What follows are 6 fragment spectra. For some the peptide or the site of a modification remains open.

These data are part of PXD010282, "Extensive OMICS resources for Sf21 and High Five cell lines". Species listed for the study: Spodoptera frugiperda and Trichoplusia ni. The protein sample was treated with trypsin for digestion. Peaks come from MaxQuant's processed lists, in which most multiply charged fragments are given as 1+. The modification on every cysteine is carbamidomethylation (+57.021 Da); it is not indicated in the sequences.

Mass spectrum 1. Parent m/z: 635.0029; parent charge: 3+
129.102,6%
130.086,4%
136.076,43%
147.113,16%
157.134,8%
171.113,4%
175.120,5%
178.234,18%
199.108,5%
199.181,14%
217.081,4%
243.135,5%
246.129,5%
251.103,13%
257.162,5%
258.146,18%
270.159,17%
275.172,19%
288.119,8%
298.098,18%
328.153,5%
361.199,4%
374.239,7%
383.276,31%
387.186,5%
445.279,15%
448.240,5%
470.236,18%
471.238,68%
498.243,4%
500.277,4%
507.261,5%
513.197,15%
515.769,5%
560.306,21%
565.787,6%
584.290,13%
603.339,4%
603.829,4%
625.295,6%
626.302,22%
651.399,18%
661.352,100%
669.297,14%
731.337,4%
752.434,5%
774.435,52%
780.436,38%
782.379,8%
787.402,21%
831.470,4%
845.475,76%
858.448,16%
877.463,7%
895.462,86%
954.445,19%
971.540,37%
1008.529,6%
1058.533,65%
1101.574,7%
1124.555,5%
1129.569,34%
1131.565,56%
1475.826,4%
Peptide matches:
#1 LLRPGNEN[Deamidated]YAITDAVQK (0.99)
Species: Trichoplusia ni; Precursor neutral mass: 1901.987 Da
What each peak is:
129.102,6% (y1-H2O)
130.086,4% (y1-NH3)
136.076,43% (immonium Y)
147.113,16% (y1)
157.134,8% (none)
171.113,4% (int. AV)
175.120,5% (none)
178.234,18% (none)
199.108,5% (none)
199.181,14% (a2)
217.081,4% (int. TD)
243.135,5% (none)
246.129,5% (none)
251.103,13% (none)
257.162,5% (y2-H2O)
258.146,18% (y2-NH3)
270.159,17% (none)
275.172,19% (y2)
288.119,8% (int. TDA)
298.098,18% (none)
328.153,5% (none)
361.199,4% (none)
374.239,7% (y3)
383.276,31% (b3)
387.186,5% (int. TDAV)
445.279,15% (y4)
448.240,5% (b8++)
470.236,18% (none)
471.238,68% (none)
498.243,4% (none)
500.277,4% (none)
507.261,5% (none)
513.197,15% (int. PGNEN[Deamidated])
515.769,5% (none)
560.306,21% (y5)
565.787,6% (none)
584.290,13% (none)
603.339,4% (none)
603.829,4% (none)
625.295,6% (none)
626.302,22% (none)
651.399,18% (b6)
661.352,100% (y6)
669.297,14% (none)
731.337,4% (none)
752.434,5% (none)
774.435,52% (y7)
780.436,38% (b7)
782.379,8% (none)
787.402,21% (none)
831.470,4% (none)
845.475,76% (y8)
858.448,16% (none)
877.463,7% (b8-H2O)
895.462,86% (b8)
954.445,19% (none)
971.540,37% (none)
1008.529,6% (y9)
1058.533,65% (b9)
1101.574,7% (a10)
1124.555,5% (none)
1129.569,34% (b10)
1131.565,56% (none)
1475.826,4% (none)

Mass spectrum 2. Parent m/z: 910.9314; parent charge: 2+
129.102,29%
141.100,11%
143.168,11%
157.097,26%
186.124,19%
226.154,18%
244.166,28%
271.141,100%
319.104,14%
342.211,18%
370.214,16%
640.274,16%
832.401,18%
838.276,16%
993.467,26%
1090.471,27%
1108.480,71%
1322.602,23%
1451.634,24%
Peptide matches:
#1 GVNVETIS[Formyl]PGDESTYPK (0.35)
Precursor neutral mass: 1819.848 Da
What each peak is:
129.102,29% (a2)
141.100,11% (none)
143.168,11% (none)
157.097,26% (b2)
186.124,19% (none)
226.154,18% (y2-H2O)
244.166,28% (y2)
271.141,100% (b3)
319.104,14% (none)
342.211,18% (a4)
370.214,16% (b4)
640.274,16% (none)
832.401,18% (none)
838.276,16% (none)
993.467,26% (y9)
1090.471,27% (y10-H2O)
1108.480,71% (y10)
1322.602,23% (y12)
1451.634,24% (y13)

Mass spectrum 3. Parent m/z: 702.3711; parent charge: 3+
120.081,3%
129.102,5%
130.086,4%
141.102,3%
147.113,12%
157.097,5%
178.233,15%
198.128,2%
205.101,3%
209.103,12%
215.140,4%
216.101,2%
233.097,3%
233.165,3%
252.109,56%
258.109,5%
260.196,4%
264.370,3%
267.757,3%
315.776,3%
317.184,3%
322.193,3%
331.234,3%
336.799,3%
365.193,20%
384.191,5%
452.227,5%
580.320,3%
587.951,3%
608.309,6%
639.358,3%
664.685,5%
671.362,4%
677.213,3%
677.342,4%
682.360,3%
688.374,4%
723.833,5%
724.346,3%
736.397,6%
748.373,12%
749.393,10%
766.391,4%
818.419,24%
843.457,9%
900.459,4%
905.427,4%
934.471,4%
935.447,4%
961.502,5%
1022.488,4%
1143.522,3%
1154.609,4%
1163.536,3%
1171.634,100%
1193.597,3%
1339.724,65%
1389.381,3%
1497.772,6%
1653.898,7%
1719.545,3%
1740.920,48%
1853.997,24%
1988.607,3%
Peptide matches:
#1 [Carbamyl]-AHLSGVSAPAPLTDREEALK (0.85)
Species: Trichoplusia ni; Precursor neutral mass: 2104.091 Da
What each peak is:
120.081,3% (none)
129.102,5% (y1-H2O)
130.086,4% (y1-NH3)
141.102,3% (none)
147.113,12% (y1)
157.097,5% (int. GV)
178.233,15% (none)
198.128,2% (none)
205.101,3% (none)
209.103,12% (none)
215.140,4% (int. LT)
216.101,2% (none)
233.097,3% (none)
233.165,3% (none)
252.109,56% (b2)
258.109,5% (none)
260.196,4% (y2)
264.370,3% (none)
267.757,3% (none)
315.776,3% (none)
317.184,3% (none)
322.193,3% (none)
331.234,3% (y3)
336.799,3% (none)
365.193,20% (b3)
384.191,5% (none)
452.227,5% (b4)
580.320,3% (a6)
587.951,3% (none)
608.309,6% (b6)
639.358,3% (none)
664.685,5% (none)
671.362,4% (none)
677.213,3% (none)
677.342,4% (b7-H2O)
682.360,3% (none)
688.374,4% (none)
723.833,5% (none)
724.346,3% (none)
736.397,6% (none)
748.373,12% (b8-H2O)
749.393,10% (y14++)
766.391,4% (b8)
818.419,24% (none)
843.457,9% (none)
900.459,4% (none)
905.427,4% (none)
934.471,4% (b10)
935.447,4% (none)
961.502,5% (y8)
1022.488,4% (none)
1143.522,3% (none)
1154.609,4% (y10-NH3)
1163.536,3% (none)
1171.634,100% (y10)
1193.597,3% (none)
1339.724,65% (y12)
1389.381,3% (none)
1497.772,6% (y14)
1653.898,7% (y16)
1719.545,3% (none)
1740.920,48% (y17)
1853.997,24% (y18)
1988.607,3% (none)

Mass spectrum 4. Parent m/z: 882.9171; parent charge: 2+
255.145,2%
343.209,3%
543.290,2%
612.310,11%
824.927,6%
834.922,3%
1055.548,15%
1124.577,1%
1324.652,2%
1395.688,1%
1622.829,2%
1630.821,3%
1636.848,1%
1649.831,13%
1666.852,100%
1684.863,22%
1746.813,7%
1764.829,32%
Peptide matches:
#1 RIGSES[Phospho]PTSAVGAEAPR (0.80)
#2 RIGS[Phospho]ESPTSAVGAEAPR (0.05)
Precursor neutral mass: 1763.820 Da
What each peak is under the best match:
255.145,2% (y2-NH3)
343.209,3% (y3)
543.290,2% (b5)
612.310,11% (b6-H3PO4)
824.927,6% (none)
834.922,3% (none)
1055.548,15% (y11)
1124.577,1% (b12-H3PO4)
1324.652,2% (b14-H3PO4)
1395.688,1% (b15-H3PO4)
1622.829,2% (none)
1630.821,3% (none)
1636.848,1% (none)
1649.831,13% (none)
1666.852,100% (none)
1684.863,22% (none)
1746.813,7% (none)
1764.829,32% (p)

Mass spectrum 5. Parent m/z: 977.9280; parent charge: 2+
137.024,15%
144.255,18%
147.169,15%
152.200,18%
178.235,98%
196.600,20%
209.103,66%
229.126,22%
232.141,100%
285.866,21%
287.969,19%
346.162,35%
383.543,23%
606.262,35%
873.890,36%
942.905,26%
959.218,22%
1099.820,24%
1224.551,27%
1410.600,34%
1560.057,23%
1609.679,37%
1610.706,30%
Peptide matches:
#1 AHHAQGETTMGLDMQN[Deamidated]GR (0.90)
Precursor neutral mass: 1953.841 Da
What each peak is:
137.024,15% (none)
144.255,18% (none)
147.169,15% (none)
152.200,18% (none)
178.235,98% (none)
196.600,20% (none)
209.103,66% (b2)
229.126,22% (none)
232.141,100% (y2)
285.866,21% (none)
287.969,19% (none)
346.162,35% (b3)
383.543,23% (none)
606.262,35% (y5)
873.890,36% (y16++)
942.905,26% (none)
959.218,22% (none)
1099.820,24% (none)
1224.551,27% (y11)
1410.600,34% (y13)
1560.057,23% (none)
1609.679,37% (y15)
1610.706,30% (none)

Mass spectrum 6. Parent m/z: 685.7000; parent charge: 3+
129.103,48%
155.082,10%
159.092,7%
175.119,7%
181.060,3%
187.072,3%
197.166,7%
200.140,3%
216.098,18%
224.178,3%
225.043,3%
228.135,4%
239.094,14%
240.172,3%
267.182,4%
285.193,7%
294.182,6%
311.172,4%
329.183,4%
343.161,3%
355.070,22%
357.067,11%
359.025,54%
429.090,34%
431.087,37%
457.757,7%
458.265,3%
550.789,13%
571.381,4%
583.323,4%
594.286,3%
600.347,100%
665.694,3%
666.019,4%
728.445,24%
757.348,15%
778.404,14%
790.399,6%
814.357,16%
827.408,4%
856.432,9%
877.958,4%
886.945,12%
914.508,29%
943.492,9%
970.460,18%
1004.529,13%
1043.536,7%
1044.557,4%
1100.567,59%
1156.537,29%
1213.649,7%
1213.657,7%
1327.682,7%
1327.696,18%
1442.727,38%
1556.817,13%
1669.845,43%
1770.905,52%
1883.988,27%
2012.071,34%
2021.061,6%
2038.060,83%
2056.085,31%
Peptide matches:
#1 K[Carbamyl]LTNLDNLGEGEKPQLSR (0.55)
#2 [Carbamyl]-KLTNLDNLGEGEKPQLSR (0.30)
Species: Trichoplusia ni; Precursor neutral mass: 2054.078 Da
What each peak is under the best match:
129.103,48% (none)
155.082,10% (none)
159.092,7% (none)
175.119,7% (y1)
181.060,3% (none)
187.072,3% (int. GE)
197.166,7% (none)
200.140,3% (int. NL-CO)
216.098,18% (int. TN)
224.178,3% (none)
225.043,3% (none)
228.135,4% (int. NL)
239.094,14% (none)
240.172,3% (none)
267.182,4% (b2-H2O)
285.193,7% (b2)
294.182,6% (none)
311.172,4% (int. LTN-H2O)
329.183,4% (int. LTN)
343.161,3% (int. NLD)
355.070,22% (none)
357.067,11% (none)
359.025,54% (none)
429.090,34% (none)
431.087,37% (none)
457.757,7% (y8++)
458.265,3% (none)
550.789,13% (y10++)
571.381,4% (none)
583.323,4% (y5-NH3)
594.286,3% (none)
600.347,100% (y5)
665.694,3% (none)
666.019,4% (none)
728.445,24% (y6)
757.348,15% (none)
778.404,14% (y14++)
790.399,6% (none)
814.357,16% (none)
827.408,4% (none)
856.432,9% (none)
877.958,4% (none)
886.945,12% (none)
914.508,29% (y8)
943.492,9% (none)
970.460,18% (none)
1004.529,13% (none)
1043.536,7% (y9)
1044.557,4% (none)
1100.567,59% (y10)
1156.537,29% (none)
1213.649,7% (none)
1213.657,7% (y11)
1327.682,7% (none)
1327.696,18% (y12)
1442.727,38% (y13)
1556.817,13% (none)
1669.845,43% (y15)
1770.905,52% (y16)
1883.988,27% (y17)
2012.071,34% (none)
2021.061,6% (none)
2038.060,83% (none)
2056.085,31% (none)